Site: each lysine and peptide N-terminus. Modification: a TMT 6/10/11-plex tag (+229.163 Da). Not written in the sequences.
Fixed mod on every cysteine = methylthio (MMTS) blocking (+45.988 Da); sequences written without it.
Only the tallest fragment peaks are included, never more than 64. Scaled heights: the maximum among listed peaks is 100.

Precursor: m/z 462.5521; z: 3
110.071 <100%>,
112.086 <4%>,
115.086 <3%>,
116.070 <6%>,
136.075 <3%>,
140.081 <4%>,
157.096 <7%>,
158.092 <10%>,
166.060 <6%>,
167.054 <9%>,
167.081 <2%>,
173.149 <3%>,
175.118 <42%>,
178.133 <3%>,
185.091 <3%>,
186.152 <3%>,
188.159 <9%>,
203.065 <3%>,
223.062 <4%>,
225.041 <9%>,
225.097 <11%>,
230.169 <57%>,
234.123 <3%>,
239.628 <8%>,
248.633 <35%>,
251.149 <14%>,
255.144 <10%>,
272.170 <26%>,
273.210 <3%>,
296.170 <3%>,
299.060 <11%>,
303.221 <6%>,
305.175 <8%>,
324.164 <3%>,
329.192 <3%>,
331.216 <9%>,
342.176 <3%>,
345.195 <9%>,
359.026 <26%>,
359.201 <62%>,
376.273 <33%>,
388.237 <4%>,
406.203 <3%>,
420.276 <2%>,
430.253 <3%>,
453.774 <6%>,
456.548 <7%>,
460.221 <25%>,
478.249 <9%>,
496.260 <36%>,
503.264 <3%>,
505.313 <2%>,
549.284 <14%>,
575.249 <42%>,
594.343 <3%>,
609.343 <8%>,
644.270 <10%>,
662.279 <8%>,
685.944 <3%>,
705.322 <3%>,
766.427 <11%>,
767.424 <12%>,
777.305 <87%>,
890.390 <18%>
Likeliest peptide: DDDSDLHSPR (secure, 99%)
Elemental formula: C53[13C]4H89N16[15N]O23
Precursor mass error: -5.6 ppm
Explained intensity: 75%
Backbone bonds with an ion: 9 of 9
Fragment matches:
110.071,H immonium
112.086,R-NH3 immonium
157.096,internal SP-CO
158.092,y1-NH3
167.081,internal SP-H2O
175.118,y1
185.091,internal SP
203.065,internal DS
225.097,internal HS
230.169,intact tag
239.628,y4-H2O++
248.633,y4++
251.149,internal LH
255.144,y2-NH3
272.170,y2
296.170,y5-H2O++
305.175,y5++
342.176,y3-NH3
345.195,b1
359.201,y3
406.203,y7++
456.548,precursor-H2O+++
460.221,b2
478.249,y4-H2O
496.260,y4
575.249,b3
609.343,y5
644.270,b4-H2O
662.279,b4
777.305,b5
890.390,b6

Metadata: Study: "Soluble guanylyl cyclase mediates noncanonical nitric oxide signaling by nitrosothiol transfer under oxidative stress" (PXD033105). Species in the dataset: Mus musculus and Rattus norvegicus. Digested with trypsin. Mass spectrometer used: Q Exactive HF.